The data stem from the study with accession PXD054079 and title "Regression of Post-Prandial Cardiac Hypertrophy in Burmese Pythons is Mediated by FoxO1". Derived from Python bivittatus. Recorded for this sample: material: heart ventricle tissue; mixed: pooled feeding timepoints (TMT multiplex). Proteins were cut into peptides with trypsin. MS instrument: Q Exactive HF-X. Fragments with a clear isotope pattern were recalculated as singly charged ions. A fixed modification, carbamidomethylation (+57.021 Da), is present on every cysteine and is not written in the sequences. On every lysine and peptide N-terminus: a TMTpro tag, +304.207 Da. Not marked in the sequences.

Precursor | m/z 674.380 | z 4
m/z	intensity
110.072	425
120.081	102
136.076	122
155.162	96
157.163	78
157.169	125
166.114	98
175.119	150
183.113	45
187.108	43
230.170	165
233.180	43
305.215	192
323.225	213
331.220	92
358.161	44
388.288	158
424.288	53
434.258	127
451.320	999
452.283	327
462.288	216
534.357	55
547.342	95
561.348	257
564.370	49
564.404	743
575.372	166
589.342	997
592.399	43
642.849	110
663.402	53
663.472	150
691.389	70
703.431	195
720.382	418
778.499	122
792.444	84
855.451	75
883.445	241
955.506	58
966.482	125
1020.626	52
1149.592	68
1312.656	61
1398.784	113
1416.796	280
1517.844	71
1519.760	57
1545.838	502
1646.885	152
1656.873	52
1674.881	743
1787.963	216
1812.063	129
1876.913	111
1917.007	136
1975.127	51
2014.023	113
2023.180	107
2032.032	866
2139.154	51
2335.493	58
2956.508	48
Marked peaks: 451.320 [y(1) +K] | 564.404 [y(2) +I] | 663.472 [y(3) +V] | 778.499 [y(4) +D] | 1020.626 [y(6) +LE] | 1812.063 [y(10)] | 1975.127 [y(11) +Y] | 452.283 [b(1) +F] | 589.342 [b(2) +H] | 720.382 [b(3) +M] | 883.445 [b(4) +Y] | 1416.796 [b(6) +TK] | 1545.838 [b(7) +E] | 1674.881 [b(8) +E] | 1787.963 [b(9) +L] | 1917.007 [b(10) +E] | 2032.032 [b(11) +D] | 966.482 [b(5)-H2O] | 1398.784 [b(6)-H2O] | 1656.873 [b(8)-H2O] | 2014.023 [b(11)-H2O] | 424.288 [a(1)] | 561.348 [a(2)] | 855.451 [a(4)] | 1517.844 [a(7)] | 1646.885 [a(8)] | 358.161 [internal LED] | 534.357 [internal TK] | 663.402 [internal TKE] | 691.389 [internal KEE] | 792.444 [internal TKEE] | 110.072 [imm(H)] | 120.081 [imm(F)] | 136.076 [imm(Y)] | 305.215 [intact tag]
Peptide call: FHMYTKEELEDVIK
Match confidence: 99%
Modifications: only the fixed ones
Molecular formula: C105[13C]21H199N21[15N]6O34S
Share of listed intensity explained: 76%
Protein: Proteasome subunit alpha type (PSMA5, A0A9F2QYE5)
Protein positions: 226-239
Organism: Python bivittatus
Neutral mass: 2693.491 Da